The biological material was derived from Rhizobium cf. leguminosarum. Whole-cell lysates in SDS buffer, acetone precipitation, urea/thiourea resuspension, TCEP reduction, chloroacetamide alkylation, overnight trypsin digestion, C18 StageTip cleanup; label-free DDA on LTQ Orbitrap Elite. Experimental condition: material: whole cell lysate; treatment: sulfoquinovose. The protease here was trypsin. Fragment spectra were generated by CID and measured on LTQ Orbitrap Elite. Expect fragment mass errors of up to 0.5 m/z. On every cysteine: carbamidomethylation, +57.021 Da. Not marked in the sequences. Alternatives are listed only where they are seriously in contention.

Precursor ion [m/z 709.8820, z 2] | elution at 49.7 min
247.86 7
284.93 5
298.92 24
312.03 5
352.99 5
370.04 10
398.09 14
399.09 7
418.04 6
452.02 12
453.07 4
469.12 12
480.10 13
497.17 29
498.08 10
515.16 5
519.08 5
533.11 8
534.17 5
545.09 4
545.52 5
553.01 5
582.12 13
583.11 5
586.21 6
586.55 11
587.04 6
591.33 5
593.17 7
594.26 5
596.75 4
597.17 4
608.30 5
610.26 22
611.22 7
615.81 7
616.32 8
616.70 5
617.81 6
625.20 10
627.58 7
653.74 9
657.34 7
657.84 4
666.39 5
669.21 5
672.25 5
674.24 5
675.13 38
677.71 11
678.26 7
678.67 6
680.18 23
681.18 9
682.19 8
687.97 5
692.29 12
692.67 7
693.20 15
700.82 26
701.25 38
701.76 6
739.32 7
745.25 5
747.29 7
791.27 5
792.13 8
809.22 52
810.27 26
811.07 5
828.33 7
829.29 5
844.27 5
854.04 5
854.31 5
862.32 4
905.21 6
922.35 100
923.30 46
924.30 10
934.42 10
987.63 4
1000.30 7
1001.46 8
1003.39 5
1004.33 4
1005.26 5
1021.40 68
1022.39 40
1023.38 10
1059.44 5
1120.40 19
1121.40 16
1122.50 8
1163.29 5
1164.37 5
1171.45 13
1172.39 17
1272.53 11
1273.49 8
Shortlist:
  LGQVVIEM[+15.9949]DGITK	99%
Elemental formula: C61H107N15O21S; Theoretical neutral mass: 1417.7487 Da; Bonds covered: 11 of 12; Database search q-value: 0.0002; Measured neutral mass: 1417.749 Da
Peak labels: 418.04 (y4), 533.11 (y5), 680.18 (y6), 809.22 (y7), 922.35 (y8), 1021.40 (y9), 1120.40 (y10), 625.20 (y11++), 653.74 (y12++), 298.92 (b3), 398.09 (b4), 497.17 (b5), 610.26 (b6), 739.32 (b7), 1001.46 (b9), 1171.45 (b11), 1272.53 (b12), 515.16 (y5-H2O), 791.27 (y7-H2O), 792.13 (y7-NH3), 1003.39 (y9-H2O), 480.10 (b5-NH3), 593.17 (b6-NH3), 370.04 (a4), 469.12 (a5), 700.82 (parent-H2O++), 498.08 (b5 isotope), 611.22 (b6 isotope), 681.18 (y6 isotope), 810.27 (y7 isotope), 923.30 (y8 isotope), 1022.39 (y9 isotope), 1121.40 (y10 isotope), 1273.49 (b12 isotope)